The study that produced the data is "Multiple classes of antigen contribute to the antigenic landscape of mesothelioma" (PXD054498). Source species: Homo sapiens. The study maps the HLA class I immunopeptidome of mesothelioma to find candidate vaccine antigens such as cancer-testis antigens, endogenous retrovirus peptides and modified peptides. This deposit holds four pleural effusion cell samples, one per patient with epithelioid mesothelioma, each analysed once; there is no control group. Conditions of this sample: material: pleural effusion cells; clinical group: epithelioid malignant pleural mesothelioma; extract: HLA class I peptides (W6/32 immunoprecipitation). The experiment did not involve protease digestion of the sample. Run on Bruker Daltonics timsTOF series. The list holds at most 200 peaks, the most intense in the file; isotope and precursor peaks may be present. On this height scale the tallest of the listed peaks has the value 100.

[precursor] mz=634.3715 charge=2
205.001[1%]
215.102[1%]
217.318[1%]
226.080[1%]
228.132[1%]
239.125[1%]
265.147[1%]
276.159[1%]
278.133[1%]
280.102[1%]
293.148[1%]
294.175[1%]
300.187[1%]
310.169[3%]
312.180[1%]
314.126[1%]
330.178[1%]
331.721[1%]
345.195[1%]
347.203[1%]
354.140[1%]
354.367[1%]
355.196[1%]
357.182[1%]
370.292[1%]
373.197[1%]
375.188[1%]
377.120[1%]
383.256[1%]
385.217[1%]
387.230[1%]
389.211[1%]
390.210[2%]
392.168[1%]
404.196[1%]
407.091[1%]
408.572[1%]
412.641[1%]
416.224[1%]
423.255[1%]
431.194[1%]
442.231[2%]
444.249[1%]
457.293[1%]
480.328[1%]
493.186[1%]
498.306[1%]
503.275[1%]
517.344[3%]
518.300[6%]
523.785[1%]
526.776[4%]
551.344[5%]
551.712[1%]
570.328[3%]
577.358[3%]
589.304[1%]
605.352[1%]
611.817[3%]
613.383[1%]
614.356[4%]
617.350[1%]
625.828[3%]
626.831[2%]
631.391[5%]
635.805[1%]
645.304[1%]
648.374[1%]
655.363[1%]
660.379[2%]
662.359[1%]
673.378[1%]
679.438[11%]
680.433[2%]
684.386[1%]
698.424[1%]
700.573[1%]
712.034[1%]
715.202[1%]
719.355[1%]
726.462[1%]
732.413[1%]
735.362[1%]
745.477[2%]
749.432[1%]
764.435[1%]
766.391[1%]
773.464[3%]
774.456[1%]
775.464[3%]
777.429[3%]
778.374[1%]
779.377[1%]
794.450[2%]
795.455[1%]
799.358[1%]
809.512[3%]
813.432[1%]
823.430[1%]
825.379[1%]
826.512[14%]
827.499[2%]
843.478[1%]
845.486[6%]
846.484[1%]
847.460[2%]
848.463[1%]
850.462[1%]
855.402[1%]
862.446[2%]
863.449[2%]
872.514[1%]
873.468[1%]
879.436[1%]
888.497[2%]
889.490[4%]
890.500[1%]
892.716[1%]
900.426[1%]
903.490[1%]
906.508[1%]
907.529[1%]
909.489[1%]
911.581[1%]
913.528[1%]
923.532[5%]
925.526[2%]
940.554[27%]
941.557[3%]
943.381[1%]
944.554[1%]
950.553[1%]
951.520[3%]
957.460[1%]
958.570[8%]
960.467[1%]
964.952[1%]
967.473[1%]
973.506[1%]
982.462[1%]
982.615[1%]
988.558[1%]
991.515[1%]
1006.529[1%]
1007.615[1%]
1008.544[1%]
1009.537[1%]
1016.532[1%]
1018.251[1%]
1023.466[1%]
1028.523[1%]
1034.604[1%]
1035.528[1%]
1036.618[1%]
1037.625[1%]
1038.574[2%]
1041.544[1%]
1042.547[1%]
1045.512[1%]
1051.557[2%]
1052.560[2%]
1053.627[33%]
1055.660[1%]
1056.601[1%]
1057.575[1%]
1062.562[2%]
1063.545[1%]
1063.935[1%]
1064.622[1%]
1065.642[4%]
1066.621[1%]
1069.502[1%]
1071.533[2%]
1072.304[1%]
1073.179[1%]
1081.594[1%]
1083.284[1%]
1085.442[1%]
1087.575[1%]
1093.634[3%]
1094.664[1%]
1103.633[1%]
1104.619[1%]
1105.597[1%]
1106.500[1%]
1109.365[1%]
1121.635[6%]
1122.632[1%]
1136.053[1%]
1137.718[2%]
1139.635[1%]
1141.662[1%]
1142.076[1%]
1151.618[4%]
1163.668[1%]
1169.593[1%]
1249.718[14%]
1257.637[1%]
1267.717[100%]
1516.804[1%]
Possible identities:
#1 DVINFKKIYK [0.99]
Modifications: none; Molecular formula: C61H98N14O15; Theoretical neutral mass: 1266.7336 Da; Error: -4.1 ppm; Matched intensity: 58%; Bonds covered: 8 of 9; Protein match: ATP-dependent RNA helicase DDX24 (DDX24, Q9GZR7); Location: 695-704; Species: Homo sapiens; Precursor neutral mass: 1266.728 Da; Order taken from the database: D1-V2
Peaks accounted for: p (1267.717), y8 (1053.627), y7 (940.554), y6 (826.512), y5 (679.438), b8 (958.570), b9 (1121.635), b7 (845.486), int NFKK (518.300), y7-17 (923.532), y4 (551.344), y2 (310.169), a9 (1093.634), y6-17 (809.512), y7 13C (941.557), int FKKI (517.344), b7-18 (827.499), int NFK (390.210), y5 13C (680.433), b4 (442.231), b5 (589.304), y8-17 (1036.618), y2-17 (293.148), y8-17 13C (1037.625), y5-17^2 (331.721), b9-18 (1103.633), b7 13C (846.484), b9 13C (1122.632), a3 (300.187), y3 (423.255), b2 (215.102), b9-17 (1104.619)
Likely interfering peptide: DVYDIKKQAW (2+, m/z 633.32): y3 (404.196), b4 (493.186), y5 (660.379), y6 (773.464), y7 (888.497), y8 (1051.557)